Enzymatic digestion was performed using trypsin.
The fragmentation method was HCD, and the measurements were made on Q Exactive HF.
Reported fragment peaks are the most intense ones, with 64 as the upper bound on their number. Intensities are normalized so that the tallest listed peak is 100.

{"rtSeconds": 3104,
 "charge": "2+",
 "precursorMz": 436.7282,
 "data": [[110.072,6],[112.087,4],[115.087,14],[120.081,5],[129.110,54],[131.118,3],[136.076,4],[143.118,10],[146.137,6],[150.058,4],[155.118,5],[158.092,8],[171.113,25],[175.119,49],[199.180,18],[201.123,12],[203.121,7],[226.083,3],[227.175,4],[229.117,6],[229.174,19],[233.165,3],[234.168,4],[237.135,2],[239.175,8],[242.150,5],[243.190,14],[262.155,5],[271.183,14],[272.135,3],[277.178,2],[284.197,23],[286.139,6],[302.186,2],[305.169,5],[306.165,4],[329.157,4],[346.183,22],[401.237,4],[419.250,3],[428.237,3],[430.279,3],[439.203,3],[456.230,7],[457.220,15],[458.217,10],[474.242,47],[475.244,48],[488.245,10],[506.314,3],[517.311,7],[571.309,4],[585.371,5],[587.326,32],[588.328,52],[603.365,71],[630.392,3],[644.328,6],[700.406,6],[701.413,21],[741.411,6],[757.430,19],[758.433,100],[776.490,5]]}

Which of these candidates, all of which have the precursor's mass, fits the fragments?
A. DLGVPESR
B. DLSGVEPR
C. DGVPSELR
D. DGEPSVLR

The answer is A.

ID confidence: 99%
Marked peaks:
| m/z | ion |
|---|---|
| 175.119 | y1 +R |
| 262.155 | y2 +S |
| 488.245 | y4 +PE |
| 587.326 | y5 +V |
| 644.328 | y6 +G |
| 757.430 | y7 +L |
| 229.117 | b2 +DL |
| 286.139 | b3 +G |
| 158.092 | y1-NH3 |
| 201.123 | a2 |
| 112.087 | imm. R-NH3 |
Likely interfering peptide: IGLIQGNR, charge 2, m/z 435.76; its peaks: b2 171.113, b3 284.197, y3 346.183, y4 474.242, y6 700.406